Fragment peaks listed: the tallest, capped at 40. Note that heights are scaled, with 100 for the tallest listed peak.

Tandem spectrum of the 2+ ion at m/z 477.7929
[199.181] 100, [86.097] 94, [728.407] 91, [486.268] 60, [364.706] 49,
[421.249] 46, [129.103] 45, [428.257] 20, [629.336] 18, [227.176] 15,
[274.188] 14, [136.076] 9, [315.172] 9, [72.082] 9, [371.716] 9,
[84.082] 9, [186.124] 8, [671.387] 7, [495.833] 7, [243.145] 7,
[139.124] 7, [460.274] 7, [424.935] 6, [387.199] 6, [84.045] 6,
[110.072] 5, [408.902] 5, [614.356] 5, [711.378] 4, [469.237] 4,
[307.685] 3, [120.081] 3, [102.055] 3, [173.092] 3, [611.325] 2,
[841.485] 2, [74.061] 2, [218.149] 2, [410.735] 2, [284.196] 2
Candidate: LIGGKPDRV
Reliability: 0.99
Modified residues: none
Elemental formula: C42H75N13O12
Theoretical neutral mass: 953.5658 Da
Precursor mass error: +5.7 ppm
Intensity explained: 75%
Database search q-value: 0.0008
From protein: Heterogeneous nuclear ribonucleoprotein K (HNRNPK, P61978)
Protein positions: 194-202
Taxon: Homo sapiens
Neutral mass: 953.571 Da
Stretches of unproven order: P6-D7, R8-V9
Assignments: 72.08 -> imm. V; 84.08 -> imm. K-NH3; 86.10 -> imm. L/I; 186.12 -> internal-GK; 199.18 -> a(2); 227.18 -> b(2); 243.15 -> internal-GGK; 274.19 -> y(2); 284.20 -> b(3); 307.69 -> y(5)++; 364.71 -> y(7)++; 410.74 -> b(8)-NH3++; 421.25 -> y(8)++; 469.24 -> y(4)-NH3; 486.27 -> y(4); 671.39 -> y(6); 711.38 -> y(7)-NH3; 728.41 -> y(7); 841.49 -> y(8)

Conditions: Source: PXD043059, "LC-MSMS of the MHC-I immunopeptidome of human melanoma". The sample originates from Homo sapiens. Sample conditions: extract: MHC class I immunoprecipitated peptides. Prep note: protease digestion skipped. Acquisition instrument: orbitrap.